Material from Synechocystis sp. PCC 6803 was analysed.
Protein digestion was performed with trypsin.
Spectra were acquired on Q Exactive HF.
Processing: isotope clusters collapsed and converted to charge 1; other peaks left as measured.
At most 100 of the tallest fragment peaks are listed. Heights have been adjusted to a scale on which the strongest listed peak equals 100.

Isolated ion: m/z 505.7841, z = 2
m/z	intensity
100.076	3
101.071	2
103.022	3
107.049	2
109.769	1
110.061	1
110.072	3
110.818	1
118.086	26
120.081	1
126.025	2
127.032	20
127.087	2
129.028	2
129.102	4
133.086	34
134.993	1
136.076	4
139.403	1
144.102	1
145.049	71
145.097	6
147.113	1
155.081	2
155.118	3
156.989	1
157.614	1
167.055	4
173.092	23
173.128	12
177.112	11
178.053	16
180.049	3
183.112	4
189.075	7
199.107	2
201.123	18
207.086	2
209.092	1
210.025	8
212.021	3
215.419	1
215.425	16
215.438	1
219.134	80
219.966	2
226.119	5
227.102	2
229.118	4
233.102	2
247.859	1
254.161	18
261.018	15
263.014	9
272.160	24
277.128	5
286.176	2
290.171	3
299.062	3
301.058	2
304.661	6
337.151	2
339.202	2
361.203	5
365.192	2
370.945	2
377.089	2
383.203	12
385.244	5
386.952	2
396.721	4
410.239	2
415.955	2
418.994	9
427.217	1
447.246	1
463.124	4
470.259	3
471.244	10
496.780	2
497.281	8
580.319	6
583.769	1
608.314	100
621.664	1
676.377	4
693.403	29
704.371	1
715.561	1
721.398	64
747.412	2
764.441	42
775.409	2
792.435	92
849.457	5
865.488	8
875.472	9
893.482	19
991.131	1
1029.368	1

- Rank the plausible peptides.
  RPEPQLATV, probability 0.99

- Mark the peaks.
  118.086 = y1; 219.134 = y2; 290.171 = y3; 254.161 = b2; 383.203 = b3; 608.314 = b5; 304.661 = b5++; 721.398 = b6; 361.203 = b6++; 792.435 = b7; 396.721 = b7++; 893.482 = b8; 447.246 = b8++; 100.076 = y1-H2O; 201.123 = y2-H2O; 272.160 = y3-H2O; 385.244 = y4-H2O; 365.192 = b3-H2O; 704.371 = b6-NH3; 775.409 = b7-NH3; 875.472 = b8-H2O; 580.319 = a5; 693.403 = a6; 764.441 = a7; 865.488 = a8; 496.780 = precursor-H2O++; 145.097 = internal AT-CO; 155.081 = internal AT-H2O; 173.092 = internal AT; 199.107 = internal PE-CO; 209.092 = internal PE-H2O; 226.119 = internal PQ; 227.102 = internal PE; 286.176 = internal LAT; 339.202 = internal PQL; 410.239 = internal PQLA; 101.071 = immonium Q